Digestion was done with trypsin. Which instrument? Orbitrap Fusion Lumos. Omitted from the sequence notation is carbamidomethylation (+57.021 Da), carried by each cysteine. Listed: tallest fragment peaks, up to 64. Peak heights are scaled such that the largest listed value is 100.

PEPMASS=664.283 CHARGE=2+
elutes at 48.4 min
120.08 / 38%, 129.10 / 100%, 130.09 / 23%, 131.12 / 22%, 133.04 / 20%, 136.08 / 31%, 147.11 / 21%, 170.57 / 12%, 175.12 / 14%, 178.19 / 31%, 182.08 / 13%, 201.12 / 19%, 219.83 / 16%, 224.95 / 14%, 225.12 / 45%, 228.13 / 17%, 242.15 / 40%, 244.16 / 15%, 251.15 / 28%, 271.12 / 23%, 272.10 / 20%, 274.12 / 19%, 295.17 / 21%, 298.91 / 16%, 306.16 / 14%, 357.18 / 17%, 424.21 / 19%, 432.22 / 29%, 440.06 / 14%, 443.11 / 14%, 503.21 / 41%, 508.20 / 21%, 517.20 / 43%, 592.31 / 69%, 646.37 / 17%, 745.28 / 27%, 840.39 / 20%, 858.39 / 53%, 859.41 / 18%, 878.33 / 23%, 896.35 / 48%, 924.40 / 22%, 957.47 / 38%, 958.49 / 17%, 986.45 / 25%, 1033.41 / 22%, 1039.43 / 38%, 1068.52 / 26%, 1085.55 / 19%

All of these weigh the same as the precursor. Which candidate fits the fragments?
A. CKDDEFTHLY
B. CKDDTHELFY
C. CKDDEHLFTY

Option A.

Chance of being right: 99%
Fragment matches: 896.35 [b7] | 517.20 [b8²⁺] | 120.08 [Imm-F] | 1039.43 [y8] | 136.08 [Imm-Y] | 432.22 [y3] | 271.12 [b2-H2O] | 878.33 [b7-H2O] | 924.40 [y7] | 1033.41 [b8] | 508.20 [b8-H2O²⁺] | 295.17 [y2] | 272.10 [b2-NH3] | 133.04 [a1] | 182.08 [y1]